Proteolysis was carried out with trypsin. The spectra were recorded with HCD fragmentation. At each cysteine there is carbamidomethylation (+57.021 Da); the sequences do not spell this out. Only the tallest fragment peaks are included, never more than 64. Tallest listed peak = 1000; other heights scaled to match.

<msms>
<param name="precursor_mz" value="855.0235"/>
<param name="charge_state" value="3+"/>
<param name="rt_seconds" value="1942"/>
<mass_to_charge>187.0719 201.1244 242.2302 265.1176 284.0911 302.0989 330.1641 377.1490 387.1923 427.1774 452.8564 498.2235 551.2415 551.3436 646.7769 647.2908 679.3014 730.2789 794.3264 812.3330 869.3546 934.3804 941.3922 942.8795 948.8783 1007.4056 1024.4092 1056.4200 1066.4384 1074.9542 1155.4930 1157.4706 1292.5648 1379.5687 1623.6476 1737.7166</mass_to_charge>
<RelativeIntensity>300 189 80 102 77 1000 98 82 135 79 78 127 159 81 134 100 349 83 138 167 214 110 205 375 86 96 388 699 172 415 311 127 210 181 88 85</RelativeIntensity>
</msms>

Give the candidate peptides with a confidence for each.
ADDLTYFNDESHVDFDQMNMR (confidence 99%)

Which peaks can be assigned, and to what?
187.07 is b(2)+, 265.12 is internal TY, 284.09 is b(3)-H2O+, 302.10 is b(3)+, 330.16 is internal DLT, 498.22 is b(5)-H2O+, 551.24 is y(4)+, 646.78 is y(10)++, 679.30 is b(6)+, 794.33 is y(6)+, 812.33 is y(13)++, 869.35 is y(14)++, 934.38 is b(16)-NH3++, 941.39 is y(7)+, 942.88 is b(16)++, 1024.41 is y(16)++, 1056.42 is y(8)+, 1066.44 is y(17)-NH3++, 1074.95 is y(17)++, 1155.49 is y(9)+, 1292.56 is y(10)+, 1379.57 is y(11)+, 1623.65 is y(13)+, 1737.72 is y(14)+

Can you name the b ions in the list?
b2, b3, b6 and b16.